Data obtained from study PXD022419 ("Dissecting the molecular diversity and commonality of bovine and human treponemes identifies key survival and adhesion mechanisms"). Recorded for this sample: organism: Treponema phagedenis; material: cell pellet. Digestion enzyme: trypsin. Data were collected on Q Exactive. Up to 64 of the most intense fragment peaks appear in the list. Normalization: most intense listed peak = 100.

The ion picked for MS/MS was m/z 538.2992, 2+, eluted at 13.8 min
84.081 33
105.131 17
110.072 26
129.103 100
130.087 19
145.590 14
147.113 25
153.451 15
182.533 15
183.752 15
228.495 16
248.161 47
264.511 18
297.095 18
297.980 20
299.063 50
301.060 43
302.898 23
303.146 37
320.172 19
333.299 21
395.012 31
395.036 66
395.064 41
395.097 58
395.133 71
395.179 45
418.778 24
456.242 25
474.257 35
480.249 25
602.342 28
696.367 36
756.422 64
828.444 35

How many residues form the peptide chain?
A total of 9 residues.

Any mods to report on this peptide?
None to report.

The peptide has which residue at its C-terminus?
K, that is, lysine.

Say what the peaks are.
147.113 y1 +K | 248.161 y2 +T | 474.257 y4 +PE | 756.422 y7 +PGK | 320.172 b2 +YR | 602.342 b5 +PGK | 828.444 b7 +PE | 129.103 y1-H2O | 130.087 y1-NH3 | 303.146 b2-NH3 | 84.081 imm(K-NH3)

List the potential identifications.
1) YRPGKPETK - 99%

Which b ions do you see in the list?
b2, b5 and b7.

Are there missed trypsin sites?
No, none.

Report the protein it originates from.
1-acyl-sn-glycerol-3-phosphate acyltransferase (FUT82_00990, A0A0B7GYV1, Treponema phagedenis), residues 189 to 197 (shared; other genes: 2).